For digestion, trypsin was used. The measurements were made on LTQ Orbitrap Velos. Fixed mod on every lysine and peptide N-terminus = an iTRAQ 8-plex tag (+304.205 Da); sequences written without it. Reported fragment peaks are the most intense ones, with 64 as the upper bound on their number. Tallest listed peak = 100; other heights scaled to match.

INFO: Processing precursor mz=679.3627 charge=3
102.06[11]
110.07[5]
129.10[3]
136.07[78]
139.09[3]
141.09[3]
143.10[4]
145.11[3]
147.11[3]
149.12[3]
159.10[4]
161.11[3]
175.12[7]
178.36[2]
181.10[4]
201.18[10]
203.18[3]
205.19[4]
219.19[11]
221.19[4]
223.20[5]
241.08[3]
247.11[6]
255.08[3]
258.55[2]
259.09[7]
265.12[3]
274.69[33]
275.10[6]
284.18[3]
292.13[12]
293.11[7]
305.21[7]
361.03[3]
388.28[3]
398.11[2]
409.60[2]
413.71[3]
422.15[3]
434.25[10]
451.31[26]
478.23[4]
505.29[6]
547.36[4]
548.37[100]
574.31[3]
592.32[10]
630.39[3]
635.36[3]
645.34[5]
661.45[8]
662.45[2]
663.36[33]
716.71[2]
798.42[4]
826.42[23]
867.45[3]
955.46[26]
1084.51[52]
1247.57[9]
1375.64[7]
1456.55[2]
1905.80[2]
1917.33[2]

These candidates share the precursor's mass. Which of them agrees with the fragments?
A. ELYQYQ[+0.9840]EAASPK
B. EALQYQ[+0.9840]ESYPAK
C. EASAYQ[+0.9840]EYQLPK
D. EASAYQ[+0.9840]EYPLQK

EASAYQ[+0.9840]EYQLPK, candidate C.

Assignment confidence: 99%
Explained peaks: y1 at 451.31; y2 at 548.37; y2++ at 274.69; y3 at 661.45; b1 at 434.25; b2 at 505.29; b3 at 592.32; b4 at 663.36; b5 at 826.42; b6 at 955.46; b7 at 1084.51; b8 at 1247.57; b9 at 1375.64; b3-H2O at 574.31; b4-H2O at 645.34; a4 at 635.36; a5 at 798.42; int(Q[+0.9840]E) at 259.09; int(YQ) at 292.13; int(YQ[+0.9840]) at 293.11; int(YQ[+0.9840]E) at 422.15; imm. E at 102.06; imm. Y at 136.07; intact tag at 305.21